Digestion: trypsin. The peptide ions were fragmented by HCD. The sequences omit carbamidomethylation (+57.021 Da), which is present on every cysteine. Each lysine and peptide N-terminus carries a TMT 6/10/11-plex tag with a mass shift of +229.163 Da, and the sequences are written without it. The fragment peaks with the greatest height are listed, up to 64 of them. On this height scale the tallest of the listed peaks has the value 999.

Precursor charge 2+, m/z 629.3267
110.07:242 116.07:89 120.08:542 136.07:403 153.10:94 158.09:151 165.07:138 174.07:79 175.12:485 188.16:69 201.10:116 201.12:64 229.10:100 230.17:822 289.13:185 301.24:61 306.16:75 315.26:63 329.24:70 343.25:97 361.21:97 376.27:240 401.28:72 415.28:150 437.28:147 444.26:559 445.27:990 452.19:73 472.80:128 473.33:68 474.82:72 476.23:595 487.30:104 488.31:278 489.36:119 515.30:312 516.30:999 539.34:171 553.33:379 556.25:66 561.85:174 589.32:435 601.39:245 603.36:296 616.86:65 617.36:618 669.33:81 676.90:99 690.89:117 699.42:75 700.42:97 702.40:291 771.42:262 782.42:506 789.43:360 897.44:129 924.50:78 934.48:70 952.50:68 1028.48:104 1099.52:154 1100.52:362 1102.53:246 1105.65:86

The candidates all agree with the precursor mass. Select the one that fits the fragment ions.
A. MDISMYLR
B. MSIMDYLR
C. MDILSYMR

Choice C (MDILSYMR).

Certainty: high
Peak identities: 136.07: immonium Y, 158.09: y1-NH3, 175.12: y1, 230.17: whole tag, 289.13: y2-NH3, 306.16: y2, 361.21: b1, 452.19: y3-NH3, 476.23: b2, 556.25: y4, 589.32: b3, 669.33: y5, 702.40: b4, 771.42: b5-H2O, 782.42: y6, 789.43: b5, 897.44: y7, 924.50: a6, 934.48: b6-H2O, 952.50: b6